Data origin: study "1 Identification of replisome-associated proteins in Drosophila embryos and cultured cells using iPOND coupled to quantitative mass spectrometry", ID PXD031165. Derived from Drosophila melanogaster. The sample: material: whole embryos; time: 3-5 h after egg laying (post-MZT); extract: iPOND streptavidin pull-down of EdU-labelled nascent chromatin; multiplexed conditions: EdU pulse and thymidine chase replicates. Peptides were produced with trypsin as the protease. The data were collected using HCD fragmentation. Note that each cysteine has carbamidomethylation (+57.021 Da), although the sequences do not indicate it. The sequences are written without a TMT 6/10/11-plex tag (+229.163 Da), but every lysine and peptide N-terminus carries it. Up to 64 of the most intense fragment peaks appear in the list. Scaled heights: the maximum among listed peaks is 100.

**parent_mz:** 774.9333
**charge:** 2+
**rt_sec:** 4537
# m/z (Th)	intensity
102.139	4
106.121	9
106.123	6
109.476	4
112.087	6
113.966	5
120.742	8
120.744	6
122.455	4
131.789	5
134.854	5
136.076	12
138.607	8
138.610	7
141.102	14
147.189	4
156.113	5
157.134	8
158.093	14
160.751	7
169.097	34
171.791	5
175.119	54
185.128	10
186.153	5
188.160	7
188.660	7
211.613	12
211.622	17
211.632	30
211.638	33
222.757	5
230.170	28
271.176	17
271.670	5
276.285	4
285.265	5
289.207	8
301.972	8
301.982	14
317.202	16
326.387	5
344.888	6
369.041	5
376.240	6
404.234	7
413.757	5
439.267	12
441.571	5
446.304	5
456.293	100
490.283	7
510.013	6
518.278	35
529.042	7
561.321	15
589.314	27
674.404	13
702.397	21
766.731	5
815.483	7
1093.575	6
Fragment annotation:
ion	m/z
y1 +R	175.119
y4 +PAL	456.293
b1 +S	317.202
b2 +S	404.234
b3 +N	518.278
b4 +A	589.314
b5 +L	702.397
b6 +L	815.483
b8 +YD	1093.575
y1-17	158.093
y2-17	271.176
y4-17	439.267
a1	289.207
a2	376.240
a3	490.283
a4	561.321
a5	674.404
int PA-28	141.102
int AL-28	157.134
int PA	169.097
int AL	185.128
immonium R-17	112.087
immonium Y	136.076
whole tag	230.170
Proposed peptide: SSNALLYDPALR
Probability correct: 0.99
Elemental formula: C66[13C]4H114N17[15N]O21; Mass error: +0.6 ppm; Intensity explained: 62%; Bond coverage: 8 of 11; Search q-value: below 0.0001; Observed mass: 1547.852 Da